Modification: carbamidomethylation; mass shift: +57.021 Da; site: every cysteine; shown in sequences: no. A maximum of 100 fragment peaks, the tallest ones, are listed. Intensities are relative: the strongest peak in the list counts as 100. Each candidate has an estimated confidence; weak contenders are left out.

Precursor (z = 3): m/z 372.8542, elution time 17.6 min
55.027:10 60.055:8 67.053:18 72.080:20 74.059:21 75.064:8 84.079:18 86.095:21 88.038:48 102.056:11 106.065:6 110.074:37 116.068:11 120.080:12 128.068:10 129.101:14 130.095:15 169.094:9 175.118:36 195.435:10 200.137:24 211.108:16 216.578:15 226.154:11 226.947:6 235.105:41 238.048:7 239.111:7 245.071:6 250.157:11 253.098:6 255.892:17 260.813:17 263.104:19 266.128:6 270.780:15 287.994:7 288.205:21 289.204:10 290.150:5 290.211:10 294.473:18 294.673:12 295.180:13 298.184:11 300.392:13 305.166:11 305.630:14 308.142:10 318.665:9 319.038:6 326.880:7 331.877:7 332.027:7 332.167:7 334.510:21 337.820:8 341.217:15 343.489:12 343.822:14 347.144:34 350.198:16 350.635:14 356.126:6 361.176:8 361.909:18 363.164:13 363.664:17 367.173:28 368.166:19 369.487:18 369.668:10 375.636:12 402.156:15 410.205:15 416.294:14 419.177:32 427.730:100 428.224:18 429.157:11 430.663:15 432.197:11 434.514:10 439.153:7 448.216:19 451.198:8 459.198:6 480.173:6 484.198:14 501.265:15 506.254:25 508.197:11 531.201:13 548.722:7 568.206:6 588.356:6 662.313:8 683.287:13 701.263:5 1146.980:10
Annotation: 175.118 is y1 +R, 288.205 is y2 +I, 416.294 is y3 +K, 588.356 is y5 +GD, 294.673 is y5^2, 427.730 is y7^2 +HE, 501.265 is y8^2 +F, 334.510 is y8^3, 263.104 is b2 +DF, 701.263 is b6, 200.137 is y3-17^2, 350.198 is y6-18^2, 568.206 is b5-18, 235.105 is a2, 367.173 is parent-17^3, 86.095 is immonium L/I, 102.056 is immonium E, 110.074 is immonium H, 120.080 is immonium F
Top candidate: DFHEGDKIR
Confidence in the match: almost certain, 99%
Chemical formula: C48H73N15O16
Calculated monoisotopic mass: 1115.5360 Da
Precursor mass error: +4.3 ppm
Organism: Haloferax mediterranei
Observed mass: 1115.541 Da
Stretches of unproven order: H3-E4, G5-D6

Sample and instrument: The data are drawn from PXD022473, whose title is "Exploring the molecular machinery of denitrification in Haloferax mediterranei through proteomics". Organism(s): Haloferax mediterranei ATCC 33500. Sample conditions: strain: R-4 (ATCC 33500); material: membrane fraction (detergent micelles); genotype: wild type; treatment: anaerobic with 50 mM nitrate (denitrifying); time: 6 days anaerobic incubation; medium: 20% salt water with 0.5% yeast extract; extract: Triton X-100 solubilised membrane proteins; method: reversed-phase peptide LC, positive ESI QTOF, Auto MS/MS. Digestion: trypsin. MS2 fragmentation method: CID.